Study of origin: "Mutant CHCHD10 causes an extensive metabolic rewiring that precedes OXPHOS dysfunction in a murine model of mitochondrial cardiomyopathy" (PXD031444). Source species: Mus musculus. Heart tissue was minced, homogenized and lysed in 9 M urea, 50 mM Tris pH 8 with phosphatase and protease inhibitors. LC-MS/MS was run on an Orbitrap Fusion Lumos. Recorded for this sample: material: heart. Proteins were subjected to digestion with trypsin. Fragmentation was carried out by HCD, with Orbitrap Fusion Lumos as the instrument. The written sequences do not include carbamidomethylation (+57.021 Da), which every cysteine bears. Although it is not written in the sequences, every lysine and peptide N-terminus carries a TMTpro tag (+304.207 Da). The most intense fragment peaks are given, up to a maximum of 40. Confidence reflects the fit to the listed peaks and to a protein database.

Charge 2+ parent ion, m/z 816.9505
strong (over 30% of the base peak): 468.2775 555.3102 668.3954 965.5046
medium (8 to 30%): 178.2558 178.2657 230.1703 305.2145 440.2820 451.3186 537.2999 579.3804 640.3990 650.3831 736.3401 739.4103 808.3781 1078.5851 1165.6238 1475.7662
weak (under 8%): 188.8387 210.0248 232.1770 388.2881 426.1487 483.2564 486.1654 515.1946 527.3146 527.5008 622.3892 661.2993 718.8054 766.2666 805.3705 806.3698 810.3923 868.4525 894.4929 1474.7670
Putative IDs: {"YSIPECQK": "99%"}
Elemental formula: C60[13C]14H119N13[15N]4O21S
Precursor mass error: +1.6 ppm
Bonds covered: 7 of 7
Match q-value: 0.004
Termini: one end was not made by the enzyme
Annotation: 305.21 = tag ion; 440.28 = a1; 451.32 = y1; 468.28 = b1; 483.26 = y5++; 515.19 = int(PECQ); 527.31 = a2; 537.30 = b2-H2O; 555.31 = b2; 579.38 = y2; 640.40 = a3; 650.38 = b3-H2O; 668.40 = b3; 739.41 = y3; 868.45 = y4; 894.49 = b5; 965.50 = y5; 1078.59 = y6; 1165.62 = y7